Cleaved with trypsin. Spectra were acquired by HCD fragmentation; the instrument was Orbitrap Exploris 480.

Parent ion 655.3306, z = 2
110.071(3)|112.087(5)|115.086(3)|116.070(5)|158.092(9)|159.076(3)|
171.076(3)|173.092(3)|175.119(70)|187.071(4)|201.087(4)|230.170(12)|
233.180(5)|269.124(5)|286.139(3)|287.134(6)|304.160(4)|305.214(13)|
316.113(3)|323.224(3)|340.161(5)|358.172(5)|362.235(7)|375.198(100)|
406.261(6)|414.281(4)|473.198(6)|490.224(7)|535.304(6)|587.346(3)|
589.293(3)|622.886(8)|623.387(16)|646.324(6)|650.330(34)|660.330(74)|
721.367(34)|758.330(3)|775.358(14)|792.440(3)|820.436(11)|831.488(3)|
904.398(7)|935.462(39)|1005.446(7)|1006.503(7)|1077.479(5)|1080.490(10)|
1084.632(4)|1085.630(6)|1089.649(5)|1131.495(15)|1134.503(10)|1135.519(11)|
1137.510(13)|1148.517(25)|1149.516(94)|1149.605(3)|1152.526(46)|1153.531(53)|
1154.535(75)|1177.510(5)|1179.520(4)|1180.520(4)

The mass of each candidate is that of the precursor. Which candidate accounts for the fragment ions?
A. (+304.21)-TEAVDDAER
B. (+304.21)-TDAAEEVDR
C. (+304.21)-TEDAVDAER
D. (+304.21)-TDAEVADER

Candidate C.

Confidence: high, 99%
Peak annotations:
y1 175.119
y2 304.160
y3 375.198
y4 490.224
y5 589.293
y6 660.330
y7 775.358
y8 904.398
b1 406.261
b2 535.304
b3 650.330
b4 721.367
b5 820.436
b6 935.462
b7 1006.503
y1-NH3 158.092
y2-NH3 287.134
y3-NH3 358.172
y4-NH3 473.198
y7-NH3 758.330
a5 792.440
precursor-H2O++ 646.324
int(DA-CO) 159.076
int(AE-CO) 173.092
int(DA) 187.071
int(AE) 201.087
int(DAV) 286.139
int(EDA) 316.113
imm(R-NH3) 112.087
intact tag 305.214